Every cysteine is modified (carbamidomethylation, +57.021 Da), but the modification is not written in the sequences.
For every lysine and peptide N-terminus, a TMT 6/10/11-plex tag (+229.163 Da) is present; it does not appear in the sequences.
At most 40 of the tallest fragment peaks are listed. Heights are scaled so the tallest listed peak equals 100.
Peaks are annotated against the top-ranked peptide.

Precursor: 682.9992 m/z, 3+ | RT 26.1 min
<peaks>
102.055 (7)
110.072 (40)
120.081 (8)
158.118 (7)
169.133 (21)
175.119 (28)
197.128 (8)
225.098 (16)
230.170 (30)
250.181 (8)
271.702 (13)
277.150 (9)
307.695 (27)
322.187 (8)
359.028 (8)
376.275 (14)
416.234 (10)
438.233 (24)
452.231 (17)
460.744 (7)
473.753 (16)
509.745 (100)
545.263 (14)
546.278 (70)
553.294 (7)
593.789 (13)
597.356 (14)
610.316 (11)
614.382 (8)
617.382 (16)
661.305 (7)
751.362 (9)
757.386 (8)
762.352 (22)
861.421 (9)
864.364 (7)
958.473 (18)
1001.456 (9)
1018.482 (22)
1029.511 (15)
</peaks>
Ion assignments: 102.06 imm(E) | 110.07 imm(H) | 120.08 imm(F) | 169.13 internal PV-CO | 175.12 y1 | 197.13 internal PV | 225.10 internal SH | 230.17 cleaved tag | 250.18 b2++ | 307.70 b3++ | 322.19 y2 | 452.23 b5++ | 509.75 b6++ | 545.26 b7++ | 546.28 y4 | 593.79 b8++ | 597.36 b3-NH3 | 614.38 b3 | 661.31 y5 | 751.36 b11++ | 757.39 b4-NH3 | 762.35 y6 | 861.42 y7 | 958.47 y8 | 1001.46 b6-NH3 | 1018.48 b6 | 1029.51 y9
Putative peptide: LRDCEDAPVTDSHFR - firm
Calculated mass: 2045.9792 Da; Mass error: -1.7 ppm; Intensity explained: 79%; Backbone bonds with an ion: 11 of 14; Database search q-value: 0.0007; Protein match: Cartilage intermediate layer protein 2 (Cilp2, D3Z7H8); Residues: 890-904; Species: Mus musculus; Residues whose order the peaks leave open: L1-R2, C4-E5, S12-H13

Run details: Derived from Mus musculus. Sample details: strain: C57BL/6 background; material: tibialis anterior muscle; health: mixed: healthy and Duchenne muscular dystrophy models; multiplexed genotypes: wild type, mdx, mdx52 (3 mice each); fraction: IEF fraction 59. For digestion, trypsin was used. Instrument: Q Exactive (fragmentation by HCD).